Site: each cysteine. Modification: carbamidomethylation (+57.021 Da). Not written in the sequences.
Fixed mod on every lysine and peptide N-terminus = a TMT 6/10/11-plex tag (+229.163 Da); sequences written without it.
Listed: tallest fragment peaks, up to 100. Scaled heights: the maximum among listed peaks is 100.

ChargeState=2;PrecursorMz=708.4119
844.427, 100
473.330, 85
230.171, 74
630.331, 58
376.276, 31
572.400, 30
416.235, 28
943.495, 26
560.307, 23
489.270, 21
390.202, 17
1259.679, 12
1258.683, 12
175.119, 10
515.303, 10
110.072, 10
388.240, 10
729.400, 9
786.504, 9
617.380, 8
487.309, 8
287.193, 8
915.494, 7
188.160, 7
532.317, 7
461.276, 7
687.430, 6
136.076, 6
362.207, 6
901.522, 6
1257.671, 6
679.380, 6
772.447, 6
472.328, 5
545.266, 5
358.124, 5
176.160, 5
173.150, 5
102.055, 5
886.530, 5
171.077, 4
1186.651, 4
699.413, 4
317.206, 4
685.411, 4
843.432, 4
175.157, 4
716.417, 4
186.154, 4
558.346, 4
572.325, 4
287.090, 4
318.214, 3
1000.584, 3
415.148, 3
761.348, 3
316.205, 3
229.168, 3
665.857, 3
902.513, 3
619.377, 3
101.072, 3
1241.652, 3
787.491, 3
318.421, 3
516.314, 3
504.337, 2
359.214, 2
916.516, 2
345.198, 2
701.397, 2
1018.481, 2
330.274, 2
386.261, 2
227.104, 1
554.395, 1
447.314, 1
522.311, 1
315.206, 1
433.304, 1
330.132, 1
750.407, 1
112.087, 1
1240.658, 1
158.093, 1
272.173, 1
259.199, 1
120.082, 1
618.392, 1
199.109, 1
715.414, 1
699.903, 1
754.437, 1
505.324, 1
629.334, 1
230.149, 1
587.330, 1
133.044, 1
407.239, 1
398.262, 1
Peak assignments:
376.28	y1 +K
473.33	y2 +P
572.40	y3 +V
687.43	y4 +D
901.52	y6 +DV
1000.58	y7 +V
287.19	b1 +G
416.24	b2 +E
515.30	b3 +V
630.33	b4 +D
729.40	b5 +V
844.43	b6 +D
943.50	b7 +V
259.20	a1
388.24	a2
487.31	a3
699.41	precursor-H2O++
699.90	precursor-NH3++
330.13	int DVD
102.06	E immonium
230.17	cleaved tag
Candidates, best first:
#1 GEVDVDVPK, 99%
Mods: only the fixed ones
Formula: C57[13C]8H108N12[15N]2O20
Precursor error: +1.3 ppm
Intensity explained: 60%
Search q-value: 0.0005
Protein match: Neuroblast differentiation-associated protein AHNAK (AHNAK, Q09666)
Protein positions: 2402-2410
Observed mass: 1414.809 Da
Residues whose order the peaks leave open: none

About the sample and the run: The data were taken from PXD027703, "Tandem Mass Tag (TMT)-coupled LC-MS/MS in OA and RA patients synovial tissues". Sample origin: Homo sapiens. Recorded for this sample: run type: fraction series; material: synovial tissue; mixed groups: rheumatoid arthritis pools and osteoarthritis pools; extract: high pH reversed-phase peptide fraction. Digest: trypsin. These are HCD spectra acquired on Q Exactive.